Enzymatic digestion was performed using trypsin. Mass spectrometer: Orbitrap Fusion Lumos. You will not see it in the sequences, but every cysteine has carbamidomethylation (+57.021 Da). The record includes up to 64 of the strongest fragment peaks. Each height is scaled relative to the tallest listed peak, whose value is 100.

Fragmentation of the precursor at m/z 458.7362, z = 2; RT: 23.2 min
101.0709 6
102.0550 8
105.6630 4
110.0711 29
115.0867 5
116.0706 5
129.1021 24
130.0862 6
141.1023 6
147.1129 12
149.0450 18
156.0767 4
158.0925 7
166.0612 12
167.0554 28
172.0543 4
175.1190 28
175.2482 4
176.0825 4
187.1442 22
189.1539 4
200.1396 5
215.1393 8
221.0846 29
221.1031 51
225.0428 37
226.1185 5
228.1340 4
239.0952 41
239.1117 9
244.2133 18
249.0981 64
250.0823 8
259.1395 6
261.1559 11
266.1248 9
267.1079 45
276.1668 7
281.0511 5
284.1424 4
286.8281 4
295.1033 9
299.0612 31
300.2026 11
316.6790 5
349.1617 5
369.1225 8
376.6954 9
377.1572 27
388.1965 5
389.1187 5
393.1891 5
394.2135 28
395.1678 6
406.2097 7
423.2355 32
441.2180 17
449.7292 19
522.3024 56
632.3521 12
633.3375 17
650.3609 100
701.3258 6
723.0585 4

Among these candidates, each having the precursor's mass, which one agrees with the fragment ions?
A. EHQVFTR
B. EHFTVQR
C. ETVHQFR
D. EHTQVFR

Result: A, EHQVFTR. Matches (b and y ions) = 8 for A, 4 for B, 2 for C and 4 for D.

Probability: 0.99
Marked peaks:
ion	m/z
y1	175.1190
y2	276.1668
y3	423.2355
y4	522.3024
y5	650.3609
y6++	394.2135
b2	267.1079
b3	395.1678
y1-NH3	158.0925
y2-NH3	259.1395
y3-NH3	406.2097
y5-H2O	632.3521
y5-NH3	633.3375
y5-H2O++	316.6790
b2-H2O	249.0981
b3-H2O	377.1572
a1	102.0550
a2	239.1117
p-H2O++	449.7292
int. QV-CO	200.1396
int. QV	228.1340
int. HQ	266.1248
immonium Q	101.0709
immonium H	110.0711